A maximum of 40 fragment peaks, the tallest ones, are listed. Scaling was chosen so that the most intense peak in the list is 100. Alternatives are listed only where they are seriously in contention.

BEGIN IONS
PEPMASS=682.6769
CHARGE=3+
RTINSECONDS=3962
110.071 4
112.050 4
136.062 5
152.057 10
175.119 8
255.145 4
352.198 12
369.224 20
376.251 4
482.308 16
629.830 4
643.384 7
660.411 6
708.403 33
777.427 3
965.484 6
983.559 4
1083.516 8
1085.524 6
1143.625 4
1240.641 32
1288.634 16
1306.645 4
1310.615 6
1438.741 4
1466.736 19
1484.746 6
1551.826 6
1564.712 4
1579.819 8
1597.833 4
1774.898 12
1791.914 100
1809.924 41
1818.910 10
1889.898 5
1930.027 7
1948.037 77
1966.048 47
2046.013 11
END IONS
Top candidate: [TMTpro]-AQRPPEGMS[Phospho]PELPPR
ID confidence: 0.99
Molecular formula: C79[13C]7H142N23[15N]2O28PS
Share of listed intensity explained: 36%
Residues whose order the peaks leave open: Q2-R3, P4-E6, G7-S9, P10-E11
Fragment annotation: [(175.119, "y1 +R"), (369.224, "y3 +PP"), (482.308, "y4 +L"), (708.403, "y6 +PE"), (376.251, "b1 +[TMTpro]-A"), (660.411, "b3 +QR"), (983.559, "b6 +PPE"), (1564.712, "b11"), (255.145, "y2-NH3"), (352.198, "y3-NH3"), (777.427, "y7-H3PO4"), (965.484, "y9-H3PO4"), (1288.634, "y12-H3PO4"), (643.384, "b3-NH3"), (1240.641, "b9-H3PO4"), (1466.736, "b11-H3PO4"), (1579.819, "b12-H3PO4"), (2046.013, "p")]

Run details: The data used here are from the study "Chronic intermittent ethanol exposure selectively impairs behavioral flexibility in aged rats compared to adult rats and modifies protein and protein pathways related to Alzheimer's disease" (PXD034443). The biological source of the sample is Rattus norvegicus. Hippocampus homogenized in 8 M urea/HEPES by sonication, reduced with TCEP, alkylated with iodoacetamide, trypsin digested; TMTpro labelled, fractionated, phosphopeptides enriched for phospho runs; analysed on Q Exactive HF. The sample: material: hippocampus; time: young adult (8 weeks old at start); extract: phosphopeptide enrichment; tmt mix: ethanol gavage and water gavage rats; fraction: 10. Peptides were produced with trypsin as the protease. The data come from Q Exactive HF.